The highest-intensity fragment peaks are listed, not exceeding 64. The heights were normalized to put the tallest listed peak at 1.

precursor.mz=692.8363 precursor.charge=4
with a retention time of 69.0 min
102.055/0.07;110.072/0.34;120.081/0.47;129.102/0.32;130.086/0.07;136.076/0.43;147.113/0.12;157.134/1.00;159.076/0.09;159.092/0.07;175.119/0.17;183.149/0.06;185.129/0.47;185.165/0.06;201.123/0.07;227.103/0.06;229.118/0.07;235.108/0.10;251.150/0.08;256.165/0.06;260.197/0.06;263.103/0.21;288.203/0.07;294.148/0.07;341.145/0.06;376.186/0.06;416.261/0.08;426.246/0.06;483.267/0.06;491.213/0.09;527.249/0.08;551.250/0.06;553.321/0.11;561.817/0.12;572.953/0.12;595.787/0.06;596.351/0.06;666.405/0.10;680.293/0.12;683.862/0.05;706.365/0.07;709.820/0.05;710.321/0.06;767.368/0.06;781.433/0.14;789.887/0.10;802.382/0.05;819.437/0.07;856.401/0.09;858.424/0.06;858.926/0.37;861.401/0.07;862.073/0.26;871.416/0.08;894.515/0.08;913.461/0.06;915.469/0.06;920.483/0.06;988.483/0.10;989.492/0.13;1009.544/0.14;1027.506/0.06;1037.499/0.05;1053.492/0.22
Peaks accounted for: 147.113 is y_1, 294.148 is y_2, 551.250 is y_4, 680.293 is y_5, 1053.492 is y_8, 527.249 is y_8 2+, 789.887 is y_12 2+, 871.416 is y_13 2+, 862.073 is y_21 3+, 185.129 is b_2, 256.165 is b_3, 913.461 is b_9, 1027.506 is b_10, 595.787 is b_11 2+, 858.424 is b_15 2+, 988.483 is b_17 2+, 129.102 is y_1-H2O, 130.086 is y_1-NH3, 989.492 is y_8-CH4SO, 157.134 is a_2, 201.123 is int(EV-CO), 229.118 is int(EV), 251.150 is int(HI), 102.055 is imm. E, 110.072 is imm. H, 120.081 is imm. F, 136.076 is imm. Y
Assignment: ALADKEVDANYFQHIPYLEQEM[+15.9949]K (very high, 99%)
Elemental formula: C124H186N30O40S
Monoisotopic mass: 2767.3163 Da
Precursor error: -0.1 ppm
Bonds covered: 11 of 22
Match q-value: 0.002
Protein match: Methionine-binding lipoprotein MetQ (metQ, O32167)
Measured neutral mass: 2767.316 Da
Order not fixed by the main ion series: A1-L2, D4-A9, F12-I15, P16-Y17, Q20-E21

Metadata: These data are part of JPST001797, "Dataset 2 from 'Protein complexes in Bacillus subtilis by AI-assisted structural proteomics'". organism=Bacillus subtilis subsp. subtilis str. 168. Sample details: strain: 168; material: cell debris (insoluble fraction); treatment: in-cell crosslinking with DSSO; fraction: SCX 09. Enzyme: trypsin. Spectra were acquired on Q Exactive HF.